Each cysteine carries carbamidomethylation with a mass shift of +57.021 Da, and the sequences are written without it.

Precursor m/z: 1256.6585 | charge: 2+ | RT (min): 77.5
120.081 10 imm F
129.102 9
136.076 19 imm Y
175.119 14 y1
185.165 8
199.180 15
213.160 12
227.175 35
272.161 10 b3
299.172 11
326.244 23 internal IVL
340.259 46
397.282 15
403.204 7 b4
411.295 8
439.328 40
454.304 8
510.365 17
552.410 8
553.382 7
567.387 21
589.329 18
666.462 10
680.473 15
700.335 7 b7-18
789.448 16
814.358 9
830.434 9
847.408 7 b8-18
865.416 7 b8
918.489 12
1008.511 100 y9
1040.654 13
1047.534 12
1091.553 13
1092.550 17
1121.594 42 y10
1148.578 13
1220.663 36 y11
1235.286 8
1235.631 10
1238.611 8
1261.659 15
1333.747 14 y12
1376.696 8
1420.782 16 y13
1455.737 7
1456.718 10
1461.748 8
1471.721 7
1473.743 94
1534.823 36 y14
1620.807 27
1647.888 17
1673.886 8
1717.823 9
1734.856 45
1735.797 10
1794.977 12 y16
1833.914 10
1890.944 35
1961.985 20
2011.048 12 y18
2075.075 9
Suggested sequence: TLGMVSEFINSIVLPQGYSTSLR - confident
PTMs: none | Elemental formula: C112H182N28O35S | Error: -0.7 ppm | Bond coverage: 12 of 22 | Observed mass: 2511.302 Da | Order taken from the database: T1-G3, S6-E7, P15-L22

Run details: Experimental condition: organism: Metallosphaera javensis and Candidatus Micrarchaeota ARM-1; material: whole cells; treatment: co-culture with symbiont ARM-1. Enzymatic digestion was performed using trypsin. Acquisition: HCD on Orbitrap Exploris 480.